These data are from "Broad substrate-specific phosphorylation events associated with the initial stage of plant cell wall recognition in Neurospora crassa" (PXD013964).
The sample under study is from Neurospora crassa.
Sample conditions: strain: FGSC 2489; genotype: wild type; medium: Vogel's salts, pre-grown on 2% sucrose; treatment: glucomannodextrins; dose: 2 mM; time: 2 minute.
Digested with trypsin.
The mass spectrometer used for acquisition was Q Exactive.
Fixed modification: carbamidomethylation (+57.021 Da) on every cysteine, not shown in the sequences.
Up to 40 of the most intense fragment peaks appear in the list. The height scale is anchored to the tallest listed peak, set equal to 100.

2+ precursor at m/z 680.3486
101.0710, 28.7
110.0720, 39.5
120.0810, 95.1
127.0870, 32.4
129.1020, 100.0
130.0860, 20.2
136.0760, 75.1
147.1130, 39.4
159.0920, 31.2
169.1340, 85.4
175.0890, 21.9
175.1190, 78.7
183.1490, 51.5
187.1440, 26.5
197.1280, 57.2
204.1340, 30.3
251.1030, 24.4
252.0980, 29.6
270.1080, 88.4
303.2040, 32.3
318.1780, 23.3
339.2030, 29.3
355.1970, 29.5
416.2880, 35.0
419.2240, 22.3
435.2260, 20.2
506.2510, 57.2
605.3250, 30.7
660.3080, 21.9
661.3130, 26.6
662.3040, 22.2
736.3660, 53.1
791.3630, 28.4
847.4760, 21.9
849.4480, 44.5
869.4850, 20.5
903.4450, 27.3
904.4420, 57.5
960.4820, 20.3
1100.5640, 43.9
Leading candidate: DGPLQIMVSTNGK
Match probability: 99%
Modifications: none; Theoretical neutral mass: 1358.6864 Da; Matched intensity: 38%; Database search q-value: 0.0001; From protein: precorrin-2 dehydrogenase (NCU07585, Q7SBH1); Protein positions: 142-154; Protein's organism: Neurospora crassa; Precursor neutral mass: 1358.683 Da
Ion assignments:
147.1130 → y1
204.1340 → y2
318.1780 → y3
419.2240 → y4
506.2510 → y5
605.3250 → y6
736.3660 → y7
849.4480 → y8
270.1080 → b3
129.1020 → y1-H2O
130.0860 → y1-NH3
960.4820 → y9-NH3
252.0980 → b3-H2O
339.2030 → int(PLQ)
101.0710 → immonium Q